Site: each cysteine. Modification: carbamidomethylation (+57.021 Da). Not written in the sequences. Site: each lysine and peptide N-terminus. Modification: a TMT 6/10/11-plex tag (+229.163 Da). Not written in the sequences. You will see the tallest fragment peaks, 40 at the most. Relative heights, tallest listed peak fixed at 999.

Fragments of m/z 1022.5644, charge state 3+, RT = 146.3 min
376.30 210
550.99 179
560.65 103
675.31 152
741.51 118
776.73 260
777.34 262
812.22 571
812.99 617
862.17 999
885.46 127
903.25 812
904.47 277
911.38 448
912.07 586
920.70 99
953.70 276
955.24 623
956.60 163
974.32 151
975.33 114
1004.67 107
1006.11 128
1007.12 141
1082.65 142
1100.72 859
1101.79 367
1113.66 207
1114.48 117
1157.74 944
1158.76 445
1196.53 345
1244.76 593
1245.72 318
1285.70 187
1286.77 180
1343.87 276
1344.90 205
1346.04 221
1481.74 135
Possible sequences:
* ADEVTSAPIGDPVAAVVSGPTNLDALK (high)
Mods: only the fixed ones; Molecular formula: C129[13C]8H227N31[15N]2O45; Mass error: +0.5 ppm; Explained intensity: 68%; Bonds covered: 11 of 26; From protein: Uncharacterized protein (PAPYR_4230, A0ABQ8USV1); Position in protein: 7-33
Annotated peaks: {"y1": 376.30, "y8^2": 550.99, "b13^2": 741.51, "b14^2": 777.34, "b15^2": 812.22, "b16^2": 862.17, "b7-H2O": 885.46, "b17^2": 911.38, "b18^2": 955.24, "y8": 1100.72, "y8 M+1": 1101.79, "b9": 1113.66, "b9 M+1": 1114.48, "y9": 1157.74, "y9 M+1": 1158.76, "b23^2": 1196.53, "y10": 1244.76, "y10 M+1": 1245.72, "b11": 1285.70, "b11 M+1": 1286.77, "y11": 1343.87, "y11 M+1": 1344.90, "b26^2": 1346.04, "b13": 1481.74}

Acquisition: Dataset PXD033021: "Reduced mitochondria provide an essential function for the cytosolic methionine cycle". The sample originates from Paratrimastix pyriformis. Experimental condition: material: cells; tmt channels: differential centrifugation subcellular fractions (LOPIT). For digestion, trypsin was used. Instrument: Orbitrap Fusion; fragmentation: CID. Fragment tolerance: 0.5 m/z.